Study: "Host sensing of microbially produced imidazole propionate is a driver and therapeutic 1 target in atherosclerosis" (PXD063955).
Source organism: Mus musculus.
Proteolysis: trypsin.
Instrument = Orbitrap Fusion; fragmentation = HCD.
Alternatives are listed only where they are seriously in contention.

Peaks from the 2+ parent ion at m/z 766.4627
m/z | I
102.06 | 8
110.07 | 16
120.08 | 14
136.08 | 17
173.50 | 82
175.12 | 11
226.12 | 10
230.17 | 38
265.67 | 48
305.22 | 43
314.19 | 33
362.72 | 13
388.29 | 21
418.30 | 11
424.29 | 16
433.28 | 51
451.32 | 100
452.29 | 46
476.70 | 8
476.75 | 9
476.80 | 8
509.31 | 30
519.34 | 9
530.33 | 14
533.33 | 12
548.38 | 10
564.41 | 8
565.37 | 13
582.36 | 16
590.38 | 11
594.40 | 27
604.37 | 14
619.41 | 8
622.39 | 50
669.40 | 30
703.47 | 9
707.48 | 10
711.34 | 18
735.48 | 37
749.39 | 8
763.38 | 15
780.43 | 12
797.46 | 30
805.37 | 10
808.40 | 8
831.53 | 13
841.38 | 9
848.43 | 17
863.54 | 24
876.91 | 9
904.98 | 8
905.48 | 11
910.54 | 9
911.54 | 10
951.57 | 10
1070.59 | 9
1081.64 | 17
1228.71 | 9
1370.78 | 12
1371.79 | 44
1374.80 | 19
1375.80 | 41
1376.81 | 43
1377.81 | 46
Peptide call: [TMTpro]-FGLIQSMK[TMTpro]
Confidence in the match: secure, 99%
PTMs: a TMTpro tag on the N-terminus and a TMTpro tag on K8
Molecular formula: C58[13C]14H120N12[15N]4O17S
Theoretical neutral mass: 1530.9089 Da
Mass error: +1.3 ppm
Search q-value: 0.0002
Stretches of unproven order: none
Fragment annotation: y1 at 451.32 | b3 at 622.39 | b1 at 452.29 | intact tag at 305.22 | b4 at 735.48 | y3 at 669.40 | y4 at 797.46 | b2 at 509.31 | a3 at 594.40 | b5 at 863.54 | a1 at 424.29 | y2 at 582.36 | imm F at 120.08 | y4-NH3 at 780.43 | a4 at 707.48 | y5 13C at 911.54 | y5 at 910.54